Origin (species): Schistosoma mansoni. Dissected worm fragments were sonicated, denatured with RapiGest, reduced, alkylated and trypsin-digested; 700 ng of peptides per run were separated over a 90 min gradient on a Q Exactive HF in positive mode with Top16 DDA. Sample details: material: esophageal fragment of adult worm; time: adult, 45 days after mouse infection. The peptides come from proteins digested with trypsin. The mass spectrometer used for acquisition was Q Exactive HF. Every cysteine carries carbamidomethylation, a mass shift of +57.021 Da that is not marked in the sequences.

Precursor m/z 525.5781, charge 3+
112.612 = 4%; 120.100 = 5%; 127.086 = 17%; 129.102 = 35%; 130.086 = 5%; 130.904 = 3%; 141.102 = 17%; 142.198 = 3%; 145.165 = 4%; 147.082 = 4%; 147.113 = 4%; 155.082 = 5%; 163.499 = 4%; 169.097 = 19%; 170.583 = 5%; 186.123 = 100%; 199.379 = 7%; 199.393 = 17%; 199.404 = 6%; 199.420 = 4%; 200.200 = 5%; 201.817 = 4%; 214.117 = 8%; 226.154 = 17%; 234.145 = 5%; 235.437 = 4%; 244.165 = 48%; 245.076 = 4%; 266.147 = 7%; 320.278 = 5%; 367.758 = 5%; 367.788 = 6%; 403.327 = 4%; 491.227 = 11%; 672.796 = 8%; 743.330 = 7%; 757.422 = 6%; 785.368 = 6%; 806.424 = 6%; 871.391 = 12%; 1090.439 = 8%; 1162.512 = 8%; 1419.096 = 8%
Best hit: NVQASTDRPDCSPK
How sure: 90%
Alternative assignments: none close
Molecular formula: C62H103N21O25S
Backbone bonds with an ion: 5 of 13
Organism: Schistosoma mansoni
Observed mass: 1573.712 Da
Residues whose order the peaks leave open: N1-V2, Q3-A4, S5-D10, C11-S12
Peak identities: 129.102 [y1-H2O], 130.086 [y1-NH3], 147.113 [y1], 186.123 [a2], 214.117 [b2], 226.154 [y2-H2O], 244.165 [y2], 491.227 [y4], 672.796 [y12-NH3^2], 1162.512 [y10]